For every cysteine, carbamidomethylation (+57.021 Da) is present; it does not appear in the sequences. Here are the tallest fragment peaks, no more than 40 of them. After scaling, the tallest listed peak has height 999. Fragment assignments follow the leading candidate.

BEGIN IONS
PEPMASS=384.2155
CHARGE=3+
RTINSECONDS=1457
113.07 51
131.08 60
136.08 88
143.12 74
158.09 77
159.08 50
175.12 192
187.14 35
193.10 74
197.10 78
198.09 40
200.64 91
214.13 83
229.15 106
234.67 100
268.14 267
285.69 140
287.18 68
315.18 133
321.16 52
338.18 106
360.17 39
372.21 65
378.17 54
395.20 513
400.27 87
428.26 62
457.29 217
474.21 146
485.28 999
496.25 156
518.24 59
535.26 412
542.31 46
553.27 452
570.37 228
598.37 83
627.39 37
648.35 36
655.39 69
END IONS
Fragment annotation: y1 at 175.12 | y2 at 338.18 | y3 at 395.20 | y4 at 496.25 | y5 at 553.27 | b2 at 214.13 | b3 at 315.18 | b3^2+ at 158.09 | b4 at 428.26 | b5 at 485.28 | b6 at 598.37 | b7 at 655.39 | y2-17 at 321.16 | y3-17 at 378.17 | y5-18 at 535.26 | y5-18^2+ at 268.14 | y6-18 at 648.35 | b2-17 at 197.10 | a3 at 287.18 | a4 at 400.27 | a5 at 457.29 | a6 at 570.37 | a7 at 627.39 | GT-28 internal at 131.08 | GT internal at 159.08 | immonium Y at 136.08
ID: GRTLGLGTGYR
ID confidence: 99%
Next best: nothing close
Precursor error: -0.7 ppm

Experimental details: Sample details: run type: standard. The experiment used HCD for fragmentation. These are synthetic peptides, not a digest.